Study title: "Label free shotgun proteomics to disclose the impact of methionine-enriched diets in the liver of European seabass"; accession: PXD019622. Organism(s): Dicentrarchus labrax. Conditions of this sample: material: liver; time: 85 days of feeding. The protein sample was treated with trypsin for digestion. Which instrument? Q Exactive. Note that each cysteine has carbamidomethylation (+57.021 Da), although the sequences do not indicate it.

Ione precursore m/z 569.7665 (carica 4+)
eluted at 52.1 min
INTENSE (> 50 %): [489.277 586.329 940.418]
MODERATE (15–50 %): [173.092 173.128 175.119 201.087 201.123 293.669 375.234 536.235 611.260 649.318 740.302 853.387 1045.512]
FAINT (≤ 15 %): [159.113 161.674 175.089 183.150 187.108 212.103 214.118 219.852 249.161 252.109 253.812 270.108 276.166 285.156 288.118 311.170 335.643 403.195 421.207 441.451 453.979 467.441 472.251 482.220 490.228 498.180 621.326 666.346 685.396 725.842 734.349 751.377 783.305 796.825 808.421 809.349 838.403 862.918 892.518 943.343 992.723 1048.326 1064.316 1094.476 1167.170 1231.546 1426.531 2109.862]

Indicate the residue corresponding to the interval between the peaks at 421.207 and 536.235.
The observed gap, 115.028, agrees with the residue mass of aspartate (D), 115.027.

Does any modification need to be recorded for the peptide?
No, nothing to report.

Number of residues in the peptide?
Its length is 19 residues.

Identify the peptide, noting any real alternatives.
KYEDICPSTHNMDVPNVTR 0.99

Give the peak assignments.
y1 = 175.119, y2 = 276.166, y3 = 375.234, y4 = 489.277, y5 = 586.329, y5²⁺ = 293.669, y6 = 685.396, y9 = 1045.512, y13²⁺ = 734.349, b3 = 421.207, b4 = 536.235, b5 = 649.318, b6 = 809.349, b9 = 1094.476, b10 = 1231.546, y4-NH3 = 472.251, y5-NH3²⁺ = 285.156, y13-NH3²⁺ = 725.842, b3-H2O = 403.195, a5 = 621.326, internal-VT-CO = 173.128, internal-VT = 201.123, internal-PN = 212.103, internal-NV = 214.118, internal-HN = 252.109, internal-VPN = 311.170

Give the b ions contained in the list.
b3, b4, b5, b6, b9 and b10.

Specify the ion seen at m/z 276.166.
The ion observed at m/z 276.166 is y2. It represents the last 2 residues (TR), charge 1+.

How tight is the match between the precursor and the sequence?
The m/z should be 569.7663 in theory, so the error is +0.3 ppm.

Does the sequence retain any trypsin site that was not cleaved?
1 altogether: after K1.